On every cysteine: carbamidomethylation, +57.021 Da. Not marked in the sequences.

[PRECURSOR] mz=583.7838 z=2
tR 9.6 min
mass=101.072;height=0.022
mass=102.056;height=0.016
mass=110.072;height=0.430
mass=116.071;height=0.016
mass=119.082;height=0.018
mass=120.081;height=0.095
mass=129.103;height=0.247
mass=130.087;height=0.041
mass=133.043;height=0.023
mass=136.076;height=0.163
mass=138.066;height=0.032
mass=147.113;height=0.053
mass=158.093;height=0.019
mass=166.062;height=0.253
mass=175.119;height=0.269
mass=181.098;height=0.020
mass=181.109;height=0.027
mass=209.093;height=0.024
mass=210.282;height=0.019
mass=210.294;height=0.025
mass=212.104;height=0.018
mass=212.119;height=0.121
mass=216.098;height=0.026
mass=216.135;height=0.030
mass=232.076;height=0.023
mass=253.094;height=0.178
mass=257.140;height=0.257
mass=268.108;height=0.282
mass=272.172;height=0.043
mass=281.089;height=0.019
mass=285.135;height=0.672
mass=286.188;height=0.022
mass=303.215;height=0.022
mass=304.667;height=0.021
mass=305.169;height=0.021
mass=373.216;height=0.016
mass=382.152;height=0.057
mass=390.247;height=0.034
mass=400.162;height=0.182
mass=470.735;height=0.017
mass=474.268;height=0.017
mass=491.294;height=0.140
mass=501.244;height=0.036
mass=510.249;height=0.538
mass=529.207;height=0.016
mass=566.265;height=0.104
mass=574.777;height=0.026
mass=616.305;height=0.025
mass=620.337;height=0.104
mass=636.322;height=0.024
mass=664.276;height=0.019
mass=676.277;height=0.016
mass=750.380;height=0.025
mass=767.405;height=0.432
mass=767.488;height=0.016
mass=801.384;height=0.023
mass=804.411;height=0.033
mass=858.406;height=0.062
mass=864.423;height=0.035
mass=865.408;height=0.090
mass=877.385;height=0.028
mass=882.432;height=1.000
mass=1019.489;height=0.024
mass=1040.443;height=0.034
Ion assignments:
882.432 → y7
285.135 → b2
510.249 → y8^2+
767.405 → y6
110.072 → Imm-H
175.119 → y1
257.140 → a2
400.162 → b3
253.094 → int. HD
491.294 → y4
620.337 → y5
120.081 → Imm-F
865.408 → y7-NH3
382.152 → b3-H2O
501.244 → y8-H2O^2+
864.423 → y7-H2O
390.247 → y3
216.135 → int. SK
574.777 → p-H2O^2+
750.380 → y6-NH3
1019.489 → y8
286.188 → y2-NH3
303.215 → y2
158.093 → y1-NH3
474.268 → y4-NH3
676.277 → b5
373.216 → y3-NH3
529.207 → int. HDFE
102.056 → Imm-E
Putative peptide: FHDFETSKR
Match confidence: secure
Modified residues: none | Intensity explained: 71% | Cleavages seen: 8 of 8 | From protein: Major antigen-like (LOC116302485, A0A6P8ILG1) | Residues: 2479-2487 | Observed mass: 1165.553 Da | Termini: one end was not made by the enzyme | Order taken from the database: none

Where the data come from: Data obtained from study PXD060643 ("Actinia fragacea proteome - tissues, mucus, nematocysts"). Species of origin: Actinia fragacea. enzyme=trypsin. Instrument = Q Exactive HF; fragmentation = HCD.